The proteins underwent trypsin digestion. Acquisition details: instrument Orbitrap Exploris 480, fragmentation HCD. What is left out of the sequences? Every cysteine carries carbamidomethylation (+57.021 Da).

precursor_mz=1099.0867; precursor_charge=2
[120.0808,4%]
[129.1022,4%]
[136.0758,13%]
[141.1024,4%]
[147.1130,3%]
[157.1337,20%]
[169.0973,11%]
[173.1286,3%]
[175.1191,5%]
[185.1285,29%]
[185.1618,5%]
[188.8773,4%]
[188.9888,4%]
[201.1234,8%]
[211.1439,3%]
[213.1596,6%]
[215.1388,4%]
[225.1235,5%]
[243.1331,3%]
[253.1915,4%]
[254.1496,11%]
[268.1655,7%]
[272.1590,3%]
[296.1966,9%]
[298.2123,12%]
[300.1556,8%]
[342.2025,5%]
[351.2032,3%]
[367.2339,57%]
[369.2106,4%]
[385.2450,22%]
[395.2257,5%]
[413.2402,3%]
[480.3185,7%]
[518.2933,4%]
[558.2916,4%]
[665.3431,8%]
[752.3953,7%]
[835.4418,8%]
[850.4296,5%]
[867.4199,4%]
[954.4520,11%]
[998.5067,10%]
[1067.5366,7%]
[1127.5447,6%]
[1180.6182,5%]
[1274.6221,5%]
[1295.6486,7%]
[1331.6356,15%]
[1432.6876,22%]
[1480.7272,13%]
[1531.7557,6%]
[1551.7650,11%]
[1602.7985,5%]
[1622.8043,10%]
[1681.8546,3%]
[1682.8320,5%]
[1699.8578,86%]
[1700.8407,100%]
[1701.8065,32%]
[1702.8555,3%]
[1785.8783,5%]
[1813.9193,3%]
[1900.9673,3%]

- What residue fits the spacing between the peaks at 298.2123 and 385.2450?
  The gap equals 87.0327 and corresponds to serine (S), which has a residue mass of 87.0320.

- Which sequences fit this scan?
  AILSIPAVTGFEYGLGFQASR
Reliability: 99%
Alternatives: none close

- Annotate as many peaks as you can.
  1699.86 -> y16 | 367.23 -> b4-H2O | 185.13 -> b2 | 385.25 -> b4 | 1432.69 -> y13 | 157.13 -> a2 | 1331.64 -> y12 | 136.08 -> imm. Y | 298.21 -> b3 | 169.10 -> internal-PA | 254.15 -> internal-AVT-H2O | 998.51 -> y9 | 835.44 -> y8 | 665.34 -> y6 | 201.12 -> internal-LS | 268.17 -> internal-PAV | 480.32 -> b5-H2O | 1531.76 -> y14 | 1127.54 -> y10 | 1682.83 -> y16-NH3 | 175.12 -> y1 | 850.43 -> y16^2 | 1602.80 -> y15 | 1274.62 -> y11 | 120.08 -> imm. F | 141.10 -> internal-PA-CO | 369.21 -> internal-SIPA | 1681.85 -> y16-H2O | 173.13 -> internal-LS-CO | 272.16 -> internal-AVT | 211.14 -> internal-IP
Likely also present: ELGLYAAGQDLLSDSFSGNLK/2 at m/z 1099.55, with 147.11 -> y1 | 243.13 -> b2 | 300.16 -> b3 | 413.24 -> b4 | 518.29 -> y5 | 752.40 -> y7 | 867.42 -> y8 | 954.45 -> y9 | 1067.54 -> y10 | 1180.62 -> y11 | 1295.65 -> y12 | 1480.73 -> y14 | 1551.77 -> y15 | 1622.80 -> y16 | 1785.88 -> y17